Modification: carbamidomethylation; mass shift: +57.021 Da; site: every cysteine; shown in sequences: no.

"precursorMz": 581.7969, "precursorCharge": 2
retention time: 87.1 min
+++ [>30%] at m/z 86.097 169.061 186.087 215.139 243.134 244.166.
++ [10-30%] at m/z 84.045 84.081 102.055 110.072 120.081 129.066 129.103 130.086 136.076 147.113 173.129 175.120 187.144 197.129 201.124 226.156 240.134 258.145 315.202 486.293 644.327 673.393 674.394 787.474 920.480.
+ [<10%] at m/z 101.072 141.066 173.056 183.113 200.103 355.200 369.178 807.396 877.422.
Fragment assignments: 147.113 -> y1 +K | 486.293 -> y4 +PLE | 215.139 -> b2 +IT | 129.103 -> y1-H2O | 130.086 -> y1-NH3 | 258.145 -> y2-H2O | 197.129 -> b2-H2O | 187.144 -> a2 | 84.045 -> Imm-E-H2O | 84.081 -> Imm-K-NH3 | 86.097 -> Imm-L/I | 102.055 -> Imm-E
Interpretation: ITMMAEPLEK, high, 90%
Mods: none | Elemental formula: C50H87N11O16S2 | Calculated mass: 1161.5774 Da | Mass error: +1.6 ppm | Explained intensity: 37% | Cleavages seen: 3 of 9 | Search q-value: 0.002 | Observed mass: 1161.579 Da | Order not fixed by the main ion series: I1-T2, M3-E6, P7-E9

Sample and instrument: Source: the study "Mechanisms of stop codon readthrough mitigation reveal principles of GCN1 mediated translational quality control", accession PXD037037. Species in the dataset: Caenorhabditis elegans and Homo sapiens. Cleavage enzyme: trypsin. Acquisition: HCD on Q Exactive HF.